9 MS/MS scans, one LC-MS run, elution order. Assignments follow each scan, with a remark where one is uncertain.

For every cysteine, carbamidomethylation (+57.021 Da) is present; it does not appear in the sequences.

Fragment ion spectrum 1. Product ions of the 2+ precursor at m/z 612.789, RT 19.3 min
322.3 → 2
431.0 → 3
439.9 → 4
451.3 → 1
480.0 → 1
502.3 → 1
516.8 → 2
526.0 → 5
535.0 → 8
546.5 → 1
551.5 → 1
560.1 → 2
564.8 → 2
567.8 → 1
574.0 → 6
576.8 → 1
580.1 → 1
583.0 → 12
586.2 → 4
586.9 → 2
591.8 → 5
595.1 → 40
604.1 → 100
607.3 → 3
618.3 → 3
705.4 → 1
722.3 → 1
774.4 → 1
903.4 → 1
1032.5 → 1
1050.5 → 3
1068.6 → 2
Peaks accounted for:
- 322.3: y2
- 431.0: y6-18^2
- 439.9: y6^2
- 451.3: y3
- 604.1: prec-18^2
- 607.3: y4
- 618.3: b6
- 774.4: b7
- 903.4: b8
Peptide candidates:
1. SSGDRDREFR (95%)
Matched intensity: 53%

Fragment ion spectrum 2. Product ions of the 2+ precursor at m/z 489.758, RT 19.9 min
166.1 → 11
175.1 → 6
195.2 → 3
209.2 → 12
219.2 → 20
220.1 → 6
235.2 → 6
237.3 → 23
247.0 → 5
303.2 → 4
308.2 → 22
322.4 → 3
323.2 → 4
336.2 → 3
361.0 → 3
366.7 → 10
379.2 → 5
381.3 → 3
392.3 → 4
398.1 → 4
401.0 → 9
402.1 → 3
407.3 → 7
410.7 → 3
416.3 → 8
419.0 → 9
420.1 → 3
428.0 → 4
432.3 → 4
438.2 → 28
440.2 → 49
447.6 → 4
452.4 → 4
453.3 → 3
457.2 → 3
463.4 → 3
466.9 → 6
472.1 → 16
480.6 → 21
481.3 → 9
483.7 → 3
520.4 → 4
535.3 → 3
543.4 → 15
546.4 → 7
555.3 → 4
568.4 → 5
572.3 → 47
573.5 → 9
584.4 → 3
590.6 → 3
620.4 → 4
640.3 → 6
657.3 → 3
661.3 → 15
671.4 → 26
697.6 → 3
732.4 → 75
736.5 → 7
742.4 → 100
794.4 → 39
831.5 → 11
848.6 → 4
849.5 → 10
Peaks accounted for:
- 175.1: y1
- 209.2: a2
- 219.2: b2-18
- 237.3: b2
- 308.2: b3
- 379.2: a4
- 407.3: b4
- 440.2: y8^2
- 457.2: y4-18
- 480.6: prec-18^2
- 555.3: y5-17
- 572.3: y5
- 573.5: y5 M+1
- 671.4: y6
- 742.4: y7
Peptide candidates:
1. VHAVPNADR (90%)
Matched intensity: 47%

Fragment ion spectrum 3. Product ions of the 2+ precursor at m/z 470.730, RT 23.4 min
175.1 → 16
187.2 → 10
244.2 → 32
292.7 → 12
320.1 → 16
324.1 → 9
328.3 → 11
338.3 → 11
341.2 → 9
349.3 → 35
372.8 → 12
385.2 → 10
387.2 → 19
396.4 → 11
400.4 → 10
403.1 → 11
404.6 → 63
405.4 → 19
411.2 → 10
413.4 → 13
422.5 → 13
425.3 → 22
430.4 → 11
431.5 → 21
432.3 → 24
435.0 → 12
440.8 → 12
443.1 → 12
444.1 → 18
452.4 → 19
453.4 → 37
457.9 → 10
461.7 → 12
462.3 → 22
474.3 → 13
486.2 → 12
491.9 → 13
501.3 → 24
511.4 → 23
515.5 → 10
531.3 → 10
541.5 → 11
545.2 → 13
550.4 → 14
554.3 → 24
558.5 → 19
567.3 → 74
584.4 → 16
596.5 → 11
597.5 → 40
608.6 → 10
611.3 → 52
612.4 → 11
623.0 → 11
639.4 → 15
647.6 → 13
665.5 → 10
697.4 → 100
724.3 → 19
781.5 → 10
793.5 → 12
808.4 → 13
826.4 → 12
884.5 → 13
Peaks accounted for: none made
Peptide candidates: no peptide assigned

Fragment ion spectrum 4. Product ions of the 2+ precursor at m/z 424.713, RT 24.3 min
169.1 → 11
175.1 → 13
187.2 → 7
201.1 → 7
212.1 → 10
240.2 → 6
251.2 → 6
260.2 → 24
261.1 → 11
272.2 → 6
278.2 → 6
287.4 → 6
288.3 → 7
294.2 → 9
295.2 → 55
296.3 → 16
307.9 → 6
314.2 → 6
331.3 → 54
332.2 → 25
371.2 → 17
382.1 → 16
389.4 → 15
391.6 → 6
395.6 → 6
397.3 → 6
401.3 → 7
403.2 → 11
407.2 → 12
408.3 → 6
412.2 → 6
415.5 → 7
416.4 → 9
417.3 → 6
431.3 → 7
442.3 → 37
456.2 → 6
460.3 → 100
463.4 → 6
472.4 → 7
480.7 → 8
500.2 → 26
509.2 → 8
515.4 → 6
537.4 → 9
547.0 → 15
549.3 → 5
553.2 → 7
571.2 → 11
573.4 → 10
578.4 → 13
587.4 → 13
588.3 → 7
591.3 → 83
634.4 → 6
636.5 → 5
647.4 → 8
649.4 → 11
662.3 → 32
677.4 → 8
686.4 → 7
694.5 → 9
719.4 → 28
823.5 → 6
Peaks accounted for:
- 169.1: b2-18
- 187.2: b2
- 240.2: b3-18
- 260.2: y2
- 314.2: y3-17
- 331.3: y3
- 371.2: b4-18
- 460.3: y4
- 500.2: b5-18
- 571.2: b6-18
- 573.4: y5-18
- 591.3: y5
- 662.3: y6
- 719.4: y7
Peptide candidates:
1. EGAMEAIK (98%)
Matched intensity: 45%

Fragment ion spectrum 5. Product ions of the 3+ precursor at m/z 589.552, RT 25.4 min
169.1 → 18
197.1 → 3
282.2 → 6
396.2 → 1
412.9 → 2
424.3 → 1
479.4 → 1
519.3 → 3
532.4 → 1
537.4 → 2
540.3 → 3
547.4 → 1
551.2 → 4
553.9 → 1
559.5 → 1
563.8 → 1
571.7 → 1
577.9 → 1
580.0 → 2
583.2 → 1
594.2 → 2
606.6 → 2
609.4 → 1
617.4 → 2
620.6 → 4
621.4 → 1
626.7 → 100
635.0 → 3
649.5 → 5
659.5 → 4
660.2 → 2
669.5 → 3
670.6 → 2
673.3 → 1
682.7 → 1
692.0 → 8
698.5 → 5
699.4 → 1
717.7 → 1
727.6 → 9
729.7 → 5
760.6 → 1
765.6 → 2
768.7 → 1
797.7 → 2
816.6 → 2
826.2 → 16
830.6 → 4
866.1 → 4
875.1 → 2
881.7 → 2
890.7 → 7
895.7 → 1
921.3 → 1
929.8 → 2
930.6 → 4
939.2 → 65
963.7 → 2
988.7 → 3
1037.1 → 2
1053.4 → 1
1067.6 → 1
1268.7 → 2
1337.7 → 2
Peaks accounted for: none made
Peptide candidates: no reliable match

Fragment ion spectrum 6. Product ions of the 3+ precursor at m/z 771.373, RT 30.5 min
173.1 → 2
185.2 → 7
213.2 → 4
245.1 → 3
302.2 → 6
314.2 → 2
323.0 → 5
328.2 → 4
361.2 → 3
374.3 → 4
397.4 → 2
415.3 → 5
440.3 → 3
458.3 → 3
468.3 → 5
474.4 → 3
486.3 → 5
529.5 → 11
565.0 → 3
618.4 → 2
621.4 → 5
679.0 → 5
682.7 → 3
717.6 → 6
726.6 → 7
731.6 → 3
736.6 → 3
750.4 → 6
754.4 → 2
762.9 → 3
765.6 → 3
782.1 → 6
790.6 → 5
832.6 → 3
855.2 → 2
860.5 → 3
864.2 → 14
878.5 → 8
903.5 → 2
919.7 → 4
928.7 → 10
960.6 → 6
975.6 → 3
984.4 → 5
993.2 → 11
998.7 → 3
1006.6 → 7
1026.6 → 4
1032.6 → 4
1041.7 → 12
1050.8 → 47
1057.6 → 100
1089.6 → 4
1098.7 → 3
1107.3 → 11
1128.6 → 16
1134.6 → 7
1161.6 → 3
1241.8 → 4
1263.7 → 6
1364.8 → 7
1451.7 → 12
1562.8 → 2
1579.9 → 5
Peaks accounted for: none made
Peptide candidates: no confident match

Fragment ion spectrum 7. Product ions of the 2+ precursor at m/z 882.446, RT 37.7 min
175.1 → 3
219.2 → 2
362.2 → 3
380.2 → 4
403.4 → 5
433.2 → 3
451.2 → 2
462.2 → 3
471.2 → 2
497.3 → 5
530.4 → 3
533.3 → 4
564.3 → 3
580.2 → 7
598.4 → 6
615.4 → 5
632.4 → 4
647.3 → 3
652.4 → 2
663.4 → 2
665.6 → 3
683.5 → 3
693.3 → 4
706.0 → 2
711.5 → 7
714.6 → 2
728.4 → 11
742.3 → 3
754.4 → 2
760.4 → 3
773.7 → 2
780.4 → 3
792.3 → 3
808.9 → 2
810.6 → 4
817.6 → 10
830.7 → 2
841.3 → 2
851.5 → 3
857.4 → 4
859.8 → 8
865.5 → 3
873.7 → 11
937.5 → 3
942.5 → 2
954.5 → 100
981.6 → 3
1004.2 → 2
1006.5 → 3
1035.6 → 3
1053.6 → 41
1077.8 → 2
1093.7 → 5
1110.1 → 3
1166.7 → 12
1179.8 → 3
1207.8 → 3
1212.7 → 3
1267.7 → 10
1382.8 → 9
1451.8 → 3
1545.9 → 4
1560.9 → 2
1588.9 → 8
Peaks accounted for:
- 175.1: y1
- 219.2: b2
- 497.3: b4
- 598.4: b5
- 808.9: y14^2
- 865.5: a8
- 873.7: prec-18^2
- 1166.7: y10
- 1267.7: y11
- 1382.8: y12
- 1545.9: y13
Peptide candidates:
1. FAYDTVVPELPDEIR (75%)

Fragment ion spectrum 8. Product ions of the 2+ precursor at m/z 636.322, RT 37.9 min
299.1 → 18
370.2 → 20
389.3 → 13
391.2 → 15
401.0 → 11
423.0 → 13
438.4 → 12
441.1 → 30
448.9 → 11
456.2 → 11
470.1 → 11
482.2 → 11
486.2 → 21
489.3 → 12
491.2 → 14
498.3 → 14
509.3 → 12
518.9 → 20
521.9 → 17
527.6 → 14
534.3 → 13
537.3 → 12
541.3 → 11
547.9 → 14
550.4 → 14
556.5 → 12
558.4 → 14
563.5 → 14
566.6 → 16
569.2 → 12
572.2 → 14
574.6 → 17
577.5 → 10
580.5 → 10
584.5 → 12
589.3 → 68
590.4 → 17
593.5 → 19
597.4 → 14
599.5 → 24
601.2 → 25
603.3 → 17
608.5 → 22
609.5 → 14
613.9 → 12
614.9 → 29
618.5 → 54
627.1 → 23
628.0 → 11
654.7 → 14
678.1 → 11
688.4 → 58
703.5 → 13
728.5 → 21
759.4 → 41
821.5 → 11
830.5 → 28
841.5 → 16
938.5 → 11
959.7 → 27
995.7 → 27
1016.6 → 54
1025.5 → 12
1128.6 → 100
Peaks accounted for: none made
Peptide candidates: no confident match

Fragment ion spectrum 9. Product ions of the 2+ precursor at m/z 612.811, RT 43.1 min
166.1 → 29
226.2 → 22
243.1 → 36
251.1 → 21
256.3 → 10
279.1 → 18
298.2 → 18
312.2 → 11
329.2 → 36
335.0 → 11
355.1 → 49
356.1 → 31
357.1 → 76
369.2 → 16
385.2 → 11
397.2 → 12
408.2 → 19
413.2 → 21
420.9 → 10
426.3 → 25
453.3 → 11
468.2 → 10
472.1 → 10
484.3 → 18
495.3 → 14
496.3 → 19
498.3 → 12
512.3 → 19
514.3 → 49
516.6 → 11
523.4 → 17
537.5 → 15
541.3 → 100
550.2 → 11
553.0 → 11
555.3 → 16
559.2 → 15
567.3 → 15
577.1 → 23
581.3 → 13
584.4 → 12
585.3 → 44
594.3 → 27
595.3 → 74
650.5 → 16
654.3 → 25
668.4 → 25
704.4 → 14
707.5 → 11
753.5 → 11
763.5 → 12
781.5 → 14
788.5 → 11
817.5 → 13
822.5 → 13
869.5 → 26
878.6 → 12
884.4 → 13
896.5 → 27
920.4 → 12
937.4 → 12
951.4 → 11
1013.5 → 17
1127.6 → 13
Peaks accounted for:
- 166.1: y1
- 243.1: b2
- 329.2: y2
- 453.3: b4
- 581.3: b5
- 650.5: b6-18
- 668.4: b6
- 753.5: a7
- 763.5: b7-18
- 781.5: b7
- 869.5: y7
- 878.6: b8-18
- 896.5: b8
Peptide candidates:
1. LELPQSIDYF (98%)
Matched intensity: 20%

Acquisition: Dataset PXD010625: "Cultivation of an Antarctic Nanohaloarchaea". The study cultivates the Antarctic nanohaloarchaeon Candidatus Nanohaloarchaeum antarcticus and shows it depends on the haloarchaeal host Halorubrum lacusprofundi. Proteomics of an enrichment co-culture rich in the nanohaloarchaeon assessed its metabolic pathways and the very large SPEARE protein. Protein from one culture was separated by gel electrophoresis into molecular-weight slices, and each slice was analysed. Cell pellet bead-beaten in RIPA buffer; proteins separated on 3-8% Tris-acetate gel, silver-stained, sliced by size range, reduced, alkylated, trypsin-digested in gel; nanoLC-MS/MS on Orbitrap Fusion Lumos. The sample: run type: fraction series; organism: Candidatus Nanohaloarchaeum antarcticus with Halorubrum lacusprofundi (enrichment co-culture); material: cells (whole cell protein extract); extract: SDS-PAGE gel slice, in-gel trypsin digest; fraction: gel slice 95-175 kDa. Cleaved with trypsin. The peptides were measured on Orbitrap Fusion Lumos. Fragments were measured at unit resolution, so match them within 0.5 m/z.